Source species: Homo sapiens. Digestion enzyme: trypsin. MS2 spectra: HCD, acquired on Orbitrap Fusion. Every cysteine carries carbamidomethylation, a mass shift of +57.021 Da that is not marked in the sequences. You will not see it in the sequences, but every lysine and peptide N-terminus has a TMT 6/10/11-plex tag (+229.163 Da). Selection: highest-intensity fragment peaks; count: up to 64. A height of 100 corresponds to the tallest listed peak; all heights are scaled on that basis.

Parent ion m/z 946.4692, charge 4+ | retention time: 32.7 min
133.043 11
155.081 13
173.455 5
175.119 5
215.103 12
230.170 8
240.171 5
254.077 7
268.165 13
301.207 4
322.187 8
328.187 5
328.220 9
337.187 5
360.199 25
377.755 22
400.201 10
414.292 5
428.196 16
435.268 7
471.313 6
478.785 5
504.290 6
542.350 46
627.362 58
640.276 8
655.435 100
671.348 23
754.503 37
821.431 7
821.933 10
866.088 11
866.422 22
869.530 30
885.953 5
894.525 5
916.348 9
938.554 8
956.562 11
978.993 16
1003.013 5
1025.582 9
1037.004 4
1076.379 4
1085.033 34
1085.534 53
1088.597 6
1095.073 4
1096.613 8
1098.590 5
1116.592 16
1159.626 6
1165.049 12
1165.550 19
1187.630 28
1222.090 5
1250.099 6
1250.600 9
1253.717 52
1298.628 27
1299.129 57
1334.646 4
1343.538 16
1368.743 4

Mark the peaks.
133.043 → C(cam) immonium
155.081 → int PG
175.119 → y1+
215.103 → int VD
230.170 → cleaved tag
268.165 → int PGL
301.207 → b1+
328.187 → int LVD
360.199 → y3+
414.292 → b2+
428.196 → int PGLC
471.313 → b3+
542.350 → b4+
627.362 → y9++
640.276 → int PGLCPD
655.435 → b5+
671.348 → y6+
754.503 → b6+
821.431 → y12++
821.933 → y12++ isotope
866.088 → y20+++
866.422 → y20+++ isotope
869.530 → b7+
885.953 → y13++
894.525 → int PQKPVD
938.554 → b8-H2O+
956.562 → b8+
978.993 → y14++
1085.033 → y16++
1085.534 → y16++ isotope
1088.597 → a9+
1098.590 → b9-H2O+
1116.592 → b9+
1165.049 → y17++
1165.550 → y17++ isotope
1187.630 → b10+
1250.099 → y19++
1250.600 → y19++ isotope
1253.717 → y9+
1298.628 → y20++
1299.129 → y20++ isotope
1368.743 → y10+

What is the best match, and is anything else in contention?
ALGALVDSCAPGLCPDWESWDPQKPVDNAR, 99%

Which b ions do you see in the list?
b1, b2, b3, b4, b5, b6, b7, b8, b9 and b10.

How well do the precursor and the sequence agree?
The theoretical value, m/z 946.4722, yields a relative error of -3.2 ppm.

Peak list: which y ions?
y1, y3, y6, y9, y10, y12, y13, y14, y16, y17, y19 and y20.

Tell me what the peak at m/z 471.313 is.
You are looking at b3+ at m/z 471.313, which corresponds to the first 3 residues (ALG), charge 1+.